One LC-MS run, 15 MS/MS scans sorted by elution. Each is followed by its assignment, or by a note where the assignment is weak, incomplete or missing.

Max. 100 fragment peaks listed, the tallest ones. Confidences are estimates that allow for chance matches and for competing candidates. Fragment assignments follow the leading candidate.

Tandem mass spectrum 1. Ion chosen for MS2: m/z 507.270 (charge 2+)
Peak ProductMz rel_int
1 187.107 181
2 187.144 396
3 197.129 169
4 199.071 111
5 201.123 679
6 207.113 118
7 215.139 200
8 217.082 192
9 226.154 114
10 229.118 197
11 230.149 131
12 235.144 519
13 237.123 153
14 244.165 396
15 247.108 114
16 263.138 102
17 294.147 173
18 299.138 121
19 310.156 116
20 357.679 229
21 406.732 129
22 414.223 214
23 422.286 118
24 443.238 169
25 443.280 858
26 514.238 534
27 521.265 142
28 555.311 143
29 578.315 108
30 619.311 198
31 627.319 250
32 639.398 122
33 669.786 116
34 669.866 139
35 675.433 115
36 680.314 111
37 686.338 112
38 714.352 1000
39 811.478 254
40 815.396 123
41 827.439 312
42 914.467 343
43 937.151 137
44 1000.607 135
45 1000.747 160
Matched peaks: y4+ 514.238 | y5+ +I 627.319 | y6+ +S 714.352 | y6++ 357.679 | y7+ +I 827.439 | y7++ 414.223 | y8+ +S 914.467 | b2+ +VS 187.107
Hits:
#1 VSISISHDR, probability 90%

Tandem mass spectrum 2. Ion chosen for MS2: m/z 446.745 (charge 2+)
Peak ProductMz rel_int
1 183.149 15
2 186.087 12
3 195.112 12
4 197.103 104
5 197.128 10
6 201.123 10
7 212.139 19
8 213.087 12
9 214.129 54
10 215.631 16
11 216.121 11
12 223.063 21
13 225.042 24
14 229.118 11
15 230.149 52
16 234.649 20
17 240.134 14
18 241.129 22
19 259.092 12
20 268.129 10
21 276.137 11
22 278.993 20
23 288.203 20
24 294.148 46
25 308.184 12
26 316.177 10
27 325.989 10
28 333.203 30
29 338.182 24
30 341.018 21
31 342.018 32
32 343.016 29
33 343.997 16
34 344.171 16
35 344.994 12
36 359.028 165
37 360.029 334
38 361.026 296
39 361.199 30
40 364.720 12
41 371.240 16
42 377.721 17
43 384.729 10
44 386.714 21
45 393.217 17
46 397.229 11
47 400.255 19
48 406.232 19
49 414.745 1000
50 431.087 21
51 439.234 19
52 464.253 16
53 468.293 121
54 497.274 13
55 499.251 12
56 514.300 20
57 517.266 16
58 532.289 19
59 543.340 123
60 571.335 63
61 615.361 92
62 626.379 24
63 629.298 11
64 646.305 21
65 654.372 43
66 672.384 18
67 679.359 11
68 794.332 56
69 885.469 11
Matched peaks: y4+ 532.289 | y5+ +F 679.359 | b2+ +GR 214.129 | b3+ +F 361.199 | b5+ +PI 571.335 | y3-CH4SO+ 371.240 | y4-CH4SO+ 468.293 | y5-CH4SO+ 615.361 | b2-NH3+ 197.103 | b3-NH3+ 344.171 | b6-CH4SO+ 654.372 | a3+ 333.203 | a5+ 543.340 | precursor-CH4SO++ 414.745
Hits:
#1 GRFPIM[Oxidation]R, probability 90%

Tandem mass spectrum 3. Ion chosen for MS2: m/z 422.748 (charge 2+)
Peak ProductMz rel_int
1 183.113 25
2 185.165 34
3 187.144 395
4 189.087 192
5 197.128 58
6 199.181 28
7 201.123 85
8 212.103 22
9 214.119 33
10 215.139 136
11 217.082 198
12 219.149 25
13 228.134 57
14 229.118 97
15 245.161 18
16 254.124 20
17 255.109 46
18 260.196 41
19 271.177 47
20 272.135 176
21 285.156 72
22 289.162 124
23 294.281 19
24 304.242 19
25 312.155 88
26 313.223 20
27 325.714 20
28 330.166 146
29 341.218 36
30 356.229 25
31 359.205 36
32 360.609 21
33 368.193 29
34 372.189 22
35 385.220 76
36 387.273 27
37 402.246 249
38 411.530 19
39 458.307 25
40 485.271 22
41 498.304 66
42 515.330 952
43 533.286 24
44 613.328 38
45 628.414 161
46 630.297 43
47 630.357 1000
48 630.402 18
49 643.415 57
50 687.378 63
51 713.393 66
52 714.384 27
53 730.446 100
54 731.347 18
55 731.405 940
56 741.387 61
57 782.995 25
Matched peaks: y2+ +NR 289.162 | y3+ +L 402.246 | y4+ +L 515.330 | y5+ +D 630.357 | y6+ +T 731.405 | b2+ +IT 215.139 | b3+ +D 330.166 | y2-NH3+ 272.135 | y3-NH3+ 385.220 | y4-NH3+ 498.304 | y5-NH3+ 613.328 | y6-H2O+ 713.393 | y6-NH3+ 714.384 | b2-H2O+ 197.128 | b3-H2O+ 312.155 | a2+ 187.144 | int. TD-CO 189.087 | int. DL-CO 201.123 | int. TD 217.082 | int. LN 228.134 | int. DL 229.118 | int. LLN 341.218
Hits:
#1 ITDLLNR, probability 99%

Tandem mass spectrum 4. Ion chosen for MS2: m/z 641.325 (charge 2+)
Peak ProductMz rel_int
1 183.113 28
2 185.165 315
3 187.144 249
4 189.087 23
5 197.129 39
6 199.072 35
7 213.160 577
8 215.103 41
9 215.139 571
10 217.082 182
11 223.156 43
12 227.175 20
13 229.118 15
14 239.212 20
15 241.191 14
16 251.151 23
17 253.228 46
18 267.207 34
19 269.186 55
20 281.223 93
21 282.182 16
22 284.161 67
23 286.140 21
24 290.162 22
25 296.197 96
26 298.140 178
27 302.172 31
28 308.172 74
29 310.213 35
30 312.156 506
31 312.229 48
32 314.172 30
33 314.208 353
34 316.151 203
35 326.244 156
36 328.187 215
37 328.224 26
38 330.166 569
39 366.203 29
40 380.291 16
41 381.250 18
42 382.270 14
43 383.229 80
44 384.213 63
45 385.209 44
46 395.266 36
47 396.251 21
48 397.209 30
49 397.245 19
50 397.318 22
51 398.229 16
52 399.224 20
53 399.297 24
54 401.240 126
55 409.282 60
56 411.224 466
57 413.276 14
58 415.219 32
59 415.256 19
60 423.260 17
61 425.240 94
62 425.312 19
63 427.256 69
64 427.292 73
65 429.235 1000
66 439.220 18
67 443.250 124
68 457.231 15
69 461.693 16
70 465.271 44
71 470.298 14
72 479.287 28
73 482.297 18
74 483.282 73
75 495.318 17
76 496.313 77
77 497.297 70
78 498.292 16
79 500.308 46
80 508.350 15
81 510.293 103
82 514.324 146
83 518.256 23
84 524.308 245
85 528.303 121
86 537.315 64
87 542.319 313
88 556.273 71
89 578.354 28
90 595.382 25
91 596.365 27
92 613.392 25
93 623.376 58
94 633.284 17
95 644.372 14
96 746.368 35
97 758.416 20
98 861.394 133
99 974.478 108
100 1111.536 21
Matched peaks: y4+ 518.256 | y5+ +D 633.284 | y6+ +L 746.368 | y7+ +D 861.394 | y8+ +I 974.478 | y9+ +H 1111.536 | y9++ 556.273 | b3+ +AVH 308.172 | b3-H2O+ 290.162
Hits:
#1 AVHIDLDEVDR, probability 90%

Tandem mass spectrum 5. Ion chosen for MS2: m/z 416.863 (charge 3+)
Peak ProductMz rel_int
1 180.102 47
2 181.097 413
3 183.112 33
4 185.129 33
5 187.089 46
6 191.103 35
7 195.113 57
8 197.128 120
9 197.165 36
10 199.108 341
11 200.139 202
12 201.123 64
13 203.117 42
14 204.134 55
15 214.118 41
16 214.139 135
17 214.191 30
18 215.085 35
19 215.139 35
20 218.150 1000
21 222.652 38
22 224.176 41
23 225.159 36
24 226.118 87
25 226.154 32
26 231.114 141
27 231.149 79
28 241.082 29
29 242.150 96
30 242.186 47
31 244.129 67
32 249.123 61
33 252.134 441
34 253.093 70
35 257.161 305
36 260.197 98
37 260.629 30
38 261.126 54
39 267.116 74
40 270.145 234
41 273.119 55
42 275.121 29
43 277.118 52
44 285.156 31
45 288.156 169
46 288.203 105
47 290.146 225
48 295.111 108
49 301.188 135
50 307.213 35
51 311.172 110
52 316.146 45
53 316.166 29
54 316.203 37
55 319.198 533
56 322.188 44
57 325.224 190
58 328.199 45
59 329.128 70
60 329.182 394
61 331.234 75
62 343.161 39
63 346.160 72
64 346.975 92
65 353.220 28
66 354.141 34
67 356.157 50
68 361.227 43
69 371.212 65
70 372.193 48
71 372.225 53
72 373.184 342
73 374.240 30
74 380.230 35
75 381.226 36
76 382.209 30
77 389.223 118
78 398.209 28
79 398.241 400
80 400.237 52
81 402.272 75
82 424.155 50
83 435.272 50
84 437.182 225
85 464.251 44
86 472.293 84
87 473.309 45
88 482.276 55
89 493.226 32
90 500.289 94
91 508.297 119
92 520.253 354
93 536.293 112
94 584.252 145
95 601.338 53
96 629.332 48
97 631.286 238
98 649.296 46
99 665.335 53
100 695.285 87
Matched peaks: y2+ +DR 290.146 | y3+ +M[Oxidation] 437.182 | y4+ +F 584.252 | b2+ +KI 242.186 | b3+ +M[Oxidation] 389.223 | b3++ 195.113 | b4+ +F 536.293 | b5+ +E 665.335 | y2-NH3+ 273.119 | y3-CH4SO+ 373.184 | y4-CH4SO+ 520.253 | y5-CH4SO+ 649.296 | y5-H2O+ 695.285 | b2-H2O+ 224.176 | b2-NH3+ 225.159 | b3-CH4SO+ 325.224 | b3-H2O+ 371.212 | b3-NH3+ 372.193 | b4-CH4SO+ 472.293 | b5-CH4SO+ 601.338 | a2+ 214.191 | a3+ 361.227 | a4+ 508.297
Hits:
#1 KIM[Oxidation]FEFM[Oxidation]DR, probability 90%

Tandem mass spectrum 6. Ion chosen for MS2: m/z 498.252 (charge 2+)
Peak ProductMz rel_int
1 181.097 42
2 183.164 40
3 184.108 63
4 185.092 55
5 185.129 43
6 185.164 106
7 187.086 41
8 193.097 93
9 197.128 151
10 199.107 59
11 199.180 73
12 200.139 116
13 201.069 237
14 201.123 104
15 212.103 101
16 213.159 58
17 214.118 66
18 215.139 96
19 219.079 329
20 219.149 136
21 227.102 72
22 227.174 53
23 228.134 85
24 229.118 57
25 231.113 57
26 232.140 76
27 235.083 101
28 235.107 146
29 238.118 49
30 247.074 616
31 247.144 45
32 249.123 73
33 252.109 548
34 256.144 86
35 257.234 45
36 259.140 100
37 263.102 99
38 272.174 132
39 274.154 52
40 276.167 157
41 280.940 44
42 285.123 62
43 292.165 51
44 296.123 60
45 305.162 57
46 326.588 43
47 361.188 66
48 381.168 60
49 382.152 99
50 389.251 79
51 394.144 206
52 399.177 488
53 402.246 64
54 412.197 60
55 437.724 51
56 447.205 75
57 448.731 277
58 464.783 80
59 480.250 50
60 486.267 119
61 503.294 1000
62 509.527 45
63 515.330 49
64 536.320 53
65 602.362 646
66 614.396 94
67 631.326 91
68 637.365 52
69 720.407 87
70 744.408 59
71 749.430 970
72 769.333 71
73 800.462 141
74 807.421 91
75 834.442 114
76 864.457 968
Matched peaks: y2+ +TR 276.167 | y3+ +I 389.251 | y4+ +N 503.294 | y5+ +V 602.362 | y6+ +F 749.430 | y7+ +D 864.457 | b2+ +MD 247.074 | b3+ +F 394.144 | y2-NH3+ 259.140 | y4-NH3+ 486.267 | a2+ 219.079 | int. IT-H2O 197.128 | int. NI-CO 200.139 | int. VN 214.118 | int. IT 215.139 | int. FV-CO 219.149 | int. NI 228.134 | int. DF-CO 235.107 | int. FV 247.144 | int. DF 263.102 | int. FVN 361.188
Hits:
#1 MDFVNITR, probability 99%

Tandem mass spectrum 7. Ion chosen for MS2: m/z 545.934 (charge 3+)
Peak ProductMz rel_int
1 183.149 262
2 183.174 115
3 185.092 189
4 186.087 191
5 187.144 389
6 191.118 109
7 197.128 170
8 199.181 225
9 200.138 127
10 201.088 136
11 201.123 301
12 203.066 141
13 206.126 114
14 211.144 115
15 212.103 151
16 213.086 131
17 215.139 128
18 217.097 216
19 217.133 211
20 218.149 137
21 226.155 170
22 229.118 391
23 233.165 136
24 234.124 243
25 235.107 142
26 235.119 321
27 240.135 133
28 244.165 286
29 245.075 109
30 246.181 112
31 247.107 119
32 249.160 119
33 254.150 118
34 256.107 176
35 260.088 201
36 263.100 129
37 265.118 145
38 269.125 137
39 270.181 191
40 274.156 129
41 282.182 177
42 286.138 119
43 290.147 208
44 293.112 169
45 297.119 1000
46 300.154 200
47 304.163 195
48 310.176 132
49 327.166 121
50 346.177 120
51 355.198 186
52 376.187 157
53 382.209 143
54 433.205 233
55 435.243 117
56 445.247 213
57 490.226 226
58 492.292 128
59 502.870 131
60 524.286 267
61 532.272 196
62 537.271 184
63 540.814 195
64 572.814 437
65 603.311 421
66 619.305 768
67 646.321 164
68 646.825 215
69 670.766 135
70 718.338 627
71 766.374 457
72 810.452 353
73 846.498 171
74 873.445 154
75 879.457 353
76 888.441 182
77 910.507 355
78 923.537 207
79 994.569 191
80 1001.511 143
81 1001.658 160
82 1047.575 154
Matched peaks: y2+ +AK 218.149 | y5+ +M[Oxidation]AT 537.271 | y8+ +FII 910.507 | y9+ +H 1047.575 | y9++ 524.286 | y10++ +P 572.814 | y2-H2O+ 200.138 | y2-NH3+ 201.123 | y10-CH4SO++ 540.814 | a2+ 234.124
Hits:
#1 NFDDPHFIIM[Oxidation]ATAK, probability 90%

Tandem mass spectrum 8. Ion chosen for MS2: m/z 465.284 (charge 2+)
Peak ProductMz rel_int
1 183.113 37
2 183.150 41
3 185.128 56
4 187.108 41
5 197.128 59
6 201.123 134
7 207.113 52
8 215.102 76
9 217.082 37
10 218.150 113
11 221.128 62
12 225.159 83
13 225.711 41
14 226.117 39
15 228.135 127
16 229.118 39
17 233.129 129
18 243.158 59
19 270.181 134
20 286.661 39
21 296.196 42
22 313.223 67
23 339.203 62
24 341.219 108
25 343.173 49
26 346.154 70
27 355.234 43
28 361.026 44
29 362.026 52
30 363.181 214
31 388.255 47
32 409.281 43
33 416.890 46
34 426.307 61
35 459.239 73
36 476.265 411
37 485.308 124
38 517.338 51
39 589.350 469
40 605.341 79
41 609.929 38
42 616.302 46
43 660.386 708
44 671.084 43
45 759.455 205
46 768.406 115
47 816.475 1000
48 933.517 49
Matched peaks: y3+ +GMR 363.181 | y4+ +L 476.265 | y5+ +L 589.350 | y6+ +A 660.386 | y7+ +V 759.455 | y8+ +G 816.475 | b3+ +IGV 270.181 | b4+ +A 341.219 | y3-NH3+ 346.154 | y4-NH3+ 459.239 | y5-NH3++ 286.661 | a4+ 313.223 | int. AL 185.128 | int. GVA 228.135 | int. ALLG 355.234
Hits:
#1 IGVALLGMR, probability 99%

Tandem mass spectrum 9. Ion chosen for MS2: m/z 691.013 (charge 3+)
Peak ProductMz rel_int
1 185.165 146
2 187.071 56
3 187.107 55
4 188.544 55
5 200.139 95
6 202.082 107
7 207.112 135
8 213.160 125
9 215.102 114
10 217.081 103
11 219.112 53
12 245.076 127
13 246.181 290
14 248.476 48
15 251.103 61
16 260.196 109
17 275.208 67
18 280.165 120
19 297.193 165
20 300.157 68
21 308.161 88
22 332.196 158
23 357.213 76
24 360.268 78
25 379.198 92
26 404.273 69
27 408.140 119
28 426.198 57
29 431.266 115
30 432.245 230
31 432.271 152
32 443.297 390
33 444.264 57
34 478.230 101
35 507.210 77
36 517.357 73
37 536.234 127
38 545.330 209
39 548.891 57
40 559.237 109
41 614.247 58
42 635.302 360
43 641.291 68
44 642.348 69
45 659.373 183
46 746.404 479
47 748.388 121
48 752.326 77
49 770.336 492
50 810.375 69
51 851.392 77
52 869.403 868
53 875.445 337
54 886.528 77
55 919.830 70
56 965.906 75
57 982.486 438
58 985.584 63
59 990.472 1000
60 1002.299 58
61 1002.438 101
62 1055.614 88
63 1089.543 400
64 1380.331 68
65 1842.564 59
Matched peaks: y2+ +VK 246.181 | y4+ +GE 432.245 | y5+ +L 545.330 | y6+ +N 659.373 | y7+ +S 746.404 | y8+ +E 875.445 | y9+ +D 990.472 | y10+ +V 1089.543 | b4+ 478.230 | b5+ +Y 641.291 | b6+ +E 770.336 | b7+ +V 869.403 | b8+ +L 982.486 | y3-H2O+ 357.213 | y6-NH3+ 642.348 | b6-H2O+ 752.326 | b7-H2O+ 851.392 | b7-H2O++ 426.198 | a2+ 207.112 | int. VL-CO 185.165 | int. GE 187.071 | int. VD-CO 187.107 | int. SN 202.082 | int. VL 213.160 | int. VD 215.102 | int. ES 217.081 | int. DE 245.076 | int. LGE 300.157 | int. DYE 408.140 | int. DYEV 507.210 | int. KDYE 536.234
Hits:
#1 SFKDYEVLVDESNLGEVK, probability 99%

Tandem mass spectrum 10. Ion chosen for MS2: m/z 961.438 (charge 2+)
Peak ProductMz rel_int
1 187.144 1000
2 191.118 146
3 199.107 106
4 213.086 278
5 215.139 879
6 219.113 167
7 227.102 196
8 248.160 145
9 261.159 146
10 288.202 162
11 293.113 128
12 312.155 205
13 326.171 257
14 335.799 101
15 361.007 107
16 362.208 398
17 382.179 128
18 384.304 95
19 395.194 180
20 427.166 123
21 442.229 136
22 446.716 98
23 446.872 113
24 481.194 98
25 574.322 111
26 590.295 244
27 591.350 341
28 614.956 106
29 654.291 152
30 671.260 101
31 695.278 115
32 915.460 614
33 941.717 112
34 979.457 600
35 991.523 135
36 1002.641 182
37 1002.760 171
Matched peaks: y2+ +TK 248.160 | y3+ +M[Oxidation] 395.194 | y5+ +MQ 654.291 | y8+ +PEV 979.457 | b2+ +TI 215.139 | b3+ +F 362.208 | y5-CH4SO+ 590.295 | y8-CH4SO+ 915.460 | a2+ 187.144 | int. FA-CO 191.118 | int. PE-CO 199.107 | int. FA 219.113 | int. PE 227.102 | int. IF 261.159 | int. YE 293.113 | int. PEV 326.171
Hits:
#1 TIFAYESMPEVMQM[Oxidation]TK, probability 75%
#2 TIFAYESMPEVM[Oxidation]QMTK, probability 15%

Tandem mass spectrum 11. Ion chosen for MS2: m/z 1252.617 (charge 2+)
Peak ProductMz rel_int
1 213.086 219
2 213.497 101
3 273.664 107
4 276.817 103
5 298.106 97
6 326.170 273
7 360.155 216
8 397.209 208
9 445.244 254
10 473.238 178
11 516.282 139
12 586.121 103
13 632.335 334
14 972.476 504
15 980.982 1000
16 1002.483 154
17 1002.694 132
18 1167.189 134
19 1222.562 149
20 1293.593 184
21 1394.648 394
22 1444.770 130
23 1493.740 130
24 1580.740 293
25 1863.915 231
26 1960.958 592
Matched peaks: y6+ 632.335 | y10+ 972.476 | y12+ +SY 1222.562 | y13+ +A 1293.593 | y14+ +T 1394.648 | y15+ +V 1493.740 | y16+ +S 1580.740 | y19+ +PSV 1863.915 | y20+ +P 1960.958 | y20++ 980.982 | b3+ +FPD 360.155 | b4+ +I 473.238 | a4+ 445.244 | int. PD 213.086 | int. PDI 326.170 | int. PDIA 397.209
Hits:
#1 FPDIAPPSVSVTASYPGADAETVGR, probability 90%

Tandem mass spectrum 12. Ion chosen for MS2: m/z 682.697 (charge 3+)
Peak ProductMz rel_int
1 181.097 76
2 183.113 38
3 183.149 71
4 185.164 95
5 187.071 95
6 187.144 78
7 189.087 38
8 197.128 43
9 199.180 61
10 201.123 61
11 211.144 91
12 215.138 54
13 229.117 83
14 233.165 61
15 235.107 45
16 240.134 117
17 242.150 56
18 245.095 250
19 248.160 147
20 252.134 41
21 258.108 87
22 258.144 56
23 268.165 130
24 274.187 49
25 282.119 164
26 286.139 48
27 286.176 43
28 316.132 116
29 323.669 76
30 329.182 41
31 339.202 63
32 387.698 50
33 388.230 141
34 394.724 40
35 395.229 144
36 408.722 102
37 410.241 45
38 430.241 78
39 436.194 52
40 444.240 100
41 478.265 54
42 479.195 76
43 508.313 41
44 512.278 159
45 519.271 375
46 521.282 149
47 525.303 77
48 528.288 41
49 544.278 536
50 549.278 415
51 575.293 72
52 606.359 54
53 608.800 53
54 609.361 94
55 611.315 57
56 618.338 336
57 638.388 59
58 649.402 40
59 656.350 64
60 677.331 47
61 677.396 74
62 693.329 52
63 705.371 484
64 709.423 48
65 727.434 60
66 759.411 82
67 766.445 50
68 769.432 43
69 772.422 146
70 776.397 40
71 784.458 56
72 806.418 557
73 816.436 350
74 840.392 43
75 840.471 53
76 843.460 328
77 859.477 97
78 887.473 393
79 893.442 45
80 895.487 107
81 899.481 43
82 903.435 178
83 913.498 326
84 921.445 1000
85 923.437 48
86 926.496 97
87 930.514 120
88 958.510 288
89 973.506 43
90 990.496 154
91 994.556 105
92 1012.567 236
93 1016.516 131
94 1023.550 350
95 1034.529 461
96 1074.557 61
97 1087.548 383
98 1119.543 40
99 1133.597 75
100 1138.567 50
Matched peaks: y2+ +VR 274.187 | y3+ +N 388.230 | y4+ +M 519.271 | y5+ +V 618.338 | y6+ +S 705.371 | y7+ +T 806.418 | y8+ +D 921.445 | y9+ +I 1034.529 | y10+ +V 1133.597 | b2+ +EK 258.144 | b7+ 727.434 | b8+ +G 784.458 | b9+ +E 913.498 | b10+ +V 1012.567 | y8-H2O+ 903.435 | y9-H2O+ 1016.516 | b2-H2O+ 240.134 | b5-H2O+ 525.303 | b6-H2O+ 638.388 | b7-H2O+ 709.423 | b8-H2O+ 766.445 | b9-H2O+ 895.487 | b10-H2O+ 994.556 | precursor++ 1023.550 | int. LAG 242.150 | int. AGE 258.108 | int. TAL-H2O 268.165 | int. GEV 286.139 | int. TAL 286.176
Hits:
#1 EKTALLAGEVIDTSVMNVR, probability 90%
Looks chimeric with: SGHPGLPLGAAPM[Oxidation]AYTLFTK, 3+, precursor 682.36. Ions: y2+ 248.160 | b3+ 282.119 | y3+ 395.229 | b5+ 436.194 | y4+ 508.313 | b6+ 549.278 | y5+ 609.361 | b8+ 759.411 | y6+ 772.422 | b9+ 816.436 | y7+ 843.460 | b10+ 887.473 | b11+ 958.510 | y8+ 990.496 | y9+ 1087.548

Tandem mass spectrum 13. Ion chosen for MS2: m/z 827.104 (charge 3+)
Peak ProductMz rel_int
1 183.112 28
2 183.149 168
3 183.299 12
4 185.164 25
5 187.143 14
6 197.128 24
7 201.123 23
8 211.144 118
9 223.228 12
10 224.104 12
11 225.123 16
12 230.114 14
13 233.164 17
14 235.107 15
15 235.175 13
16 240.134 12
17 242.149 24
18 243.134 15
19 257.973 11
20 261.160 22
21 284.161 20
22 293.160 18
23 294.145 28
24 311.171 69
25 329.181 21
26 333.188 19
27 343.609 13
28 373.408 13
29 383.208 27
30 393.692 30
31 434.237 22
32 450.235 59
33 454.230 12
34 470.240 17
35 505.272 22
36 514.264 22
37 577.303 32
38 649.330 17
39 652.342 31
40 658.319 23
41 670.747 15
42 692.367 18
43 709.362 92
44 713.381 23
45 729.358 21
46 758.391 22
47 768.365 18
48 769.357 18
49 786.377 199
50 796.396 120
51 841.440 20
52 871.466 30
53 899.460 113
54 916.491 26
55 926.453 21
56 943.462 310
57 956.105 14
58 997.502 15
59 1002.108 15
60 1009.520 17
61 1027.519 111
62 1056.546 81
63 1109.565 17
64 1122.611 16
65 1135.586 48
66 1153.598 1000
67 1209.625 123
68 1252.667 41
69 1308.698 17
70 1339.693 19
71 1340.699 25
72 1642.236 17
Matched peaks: y3+ +SAR 333.188 | y4+ +T 434.237 | y5+ +A 505.272 | y6+ +F 652.342 | y7+ +G 709.362 | y8+ +S 796.396 | y9+ +F 943.462 | y10+ +I 1056.546 | y11+ +P 1153.598 | y11++ 577.303 | y12+ +V 1252.667 | y13+ +S 1339.693 | b3+ +WPV 383.208 | b4+ +S 470.240 | b6+ +ST 658.319 | b7+ +A 729.358 | b8+ +G 786.377 | b9+ +L 899.460 | b10+ +Q 1027.519 | y11-H2O+ 1135.586 | b8-H2O+ 768.365 | b12-H2O+ 1209.625 | b13-H2O+ 1308.698 | a9+ 871.466 | int. LS-H2O 183.112 | int. PI-CO 183.149 | int. PV 197.128 | int. LS 201.123 | int. PI 211.144 | int. TAG 230.114 | int. IF-CO 233.164 | int. FS 235.107 | int. LQ 242.149 | int. IF 261.160 | int. PVS 284.161 | int. QLS-H2O 311.171 | int. QLS 329.181 | int. PIFSGF 649.330 | y13+ isotope 1340.699
Hits:
#1 WPVSSTAGLQLSVPIFSGFATSAR, probability 98%

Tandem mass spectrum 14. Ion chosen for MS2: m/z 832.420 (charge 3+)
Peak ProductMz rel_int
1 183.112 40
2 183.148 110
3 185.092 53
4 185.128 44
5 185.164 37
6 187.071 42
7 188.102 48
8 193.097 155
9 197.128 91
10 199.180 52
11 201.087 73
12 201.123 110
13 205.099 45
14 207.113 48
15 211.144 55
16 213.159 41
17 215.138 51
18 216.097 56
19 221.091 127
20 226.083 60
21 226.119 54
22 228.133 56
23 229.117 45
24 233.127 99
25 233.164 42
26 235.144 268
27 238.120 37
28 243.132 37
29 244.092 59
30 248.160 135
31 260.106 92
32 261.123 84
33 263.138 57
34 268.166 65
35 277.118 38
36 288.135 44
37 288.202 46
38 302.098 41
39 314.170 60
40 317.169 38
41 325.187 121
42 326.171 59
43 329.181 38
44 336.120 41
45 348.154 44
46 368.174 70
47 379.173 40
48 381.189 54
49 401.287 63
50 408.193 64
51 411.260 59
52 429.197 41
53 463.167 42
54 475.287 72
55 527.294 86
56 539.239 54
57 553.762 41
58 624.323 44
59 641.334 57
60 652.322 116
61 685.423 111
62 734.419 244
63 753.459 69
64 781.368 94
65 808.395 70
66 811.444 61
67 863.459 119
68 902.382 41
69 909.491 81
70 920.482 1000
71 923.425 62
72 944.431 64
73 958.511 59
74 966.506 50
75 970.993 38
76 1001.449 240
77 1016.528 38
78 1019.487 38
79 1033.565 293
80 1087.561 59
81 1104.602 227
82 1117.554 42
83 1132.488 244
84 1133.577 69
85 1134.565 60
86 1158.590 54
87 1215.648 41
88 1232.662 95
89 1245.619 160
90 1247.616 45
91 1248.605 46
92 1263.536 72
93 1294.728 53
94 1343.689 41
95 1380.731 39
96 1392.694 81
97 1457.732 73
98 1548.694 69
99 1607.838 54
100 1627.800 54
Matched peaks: y2+ +TK 248.160 | y4+ +NI 475.287 | y6+ +PI 685.423 | y10+ 1232.662 | y13+ +DIF 1607.838 | y15++ +PL 909.491 | y16++ +N 966.506 | b2+ +VY 263.138 | a2+ 235.144
Hits:
#1 VYGDENPLDIFFREDPINITK, probability 90%
Looks chimeric with: MVHNGIEYGMMQAIGEGFELLR, 3+, precursor 832.40. Ions: y2+ 288.202 | b3+ 368.174 | y3+ 401.287 | b5+ 539.239 | b6+ 652.322 | y6+ 734.419 | b7+ 781.368 | y7+ 863.459 | y8+ 920.482 | b8+ 944.431 | b9+ 1001.449 | y9+ 1033.565 | y10+ 1104.602 | b10+ 1132.488 | b11+ 1263.536

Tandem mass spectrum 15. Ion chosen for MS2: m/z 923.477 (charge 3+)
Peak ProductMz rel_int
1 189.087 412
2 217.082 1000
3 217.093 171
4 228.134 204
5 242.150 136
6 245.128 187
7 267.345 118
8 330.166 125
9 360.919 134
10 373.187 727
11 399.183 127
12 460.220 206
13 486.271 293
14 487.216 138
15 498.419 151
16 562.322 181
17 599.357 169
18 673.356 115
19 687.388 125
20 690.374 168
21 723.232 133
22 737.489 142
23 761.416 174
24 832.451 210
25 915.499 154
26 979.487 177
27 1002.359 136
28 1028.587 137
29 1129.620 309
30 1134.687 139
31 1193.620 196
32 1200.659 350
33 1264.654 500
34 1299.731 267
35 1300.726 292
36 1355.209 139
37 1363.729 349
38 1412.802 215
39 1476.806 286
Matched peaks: y5+ 562.322 | y6+ +Q 690.374 | y7+ +A 761.416 | y8+ +A 832.451 | y9+ +M[Oxidation] 979.487 | y11+ +TI 1193.620 | y12+ +A 1264.654 | y13+ +V 1363.729 | y14+ +L 1476.806 | b2+ +SE 217.082 | b3+ +L 330.166 | y6-NH3+ 673.356 | y11-CH4SO+ 1129.620 | y12-CH4SO+ 1200.659 | y13-CH4SO+ 1299.731 | y14-CH4SO+ 1412.802 | a2+ 189.087 | int. LN 228.134 | int. QL 242.150 | int. PF 245.128 | int. PFQ 373.187 | int. SPFQ 460.220 | int. PFQL 486.271 | int. PFQLL 599.357 | y13-CH4SO+ isotope 1300.726
Hits:
#1 SELNFESPFQLLVATIM[Oxidation]AAQATDKK, probability 90%

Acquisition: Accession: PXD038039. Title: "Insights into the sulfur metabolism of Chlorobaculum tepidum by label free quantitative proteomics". Organism(s): Chlorobaculum tepidum TLS. Experimental condition: material: whole cell lysate; time: 20 hours post incubation. Cleaved with trypsin. The spectra were recorded with HCD fragmentation.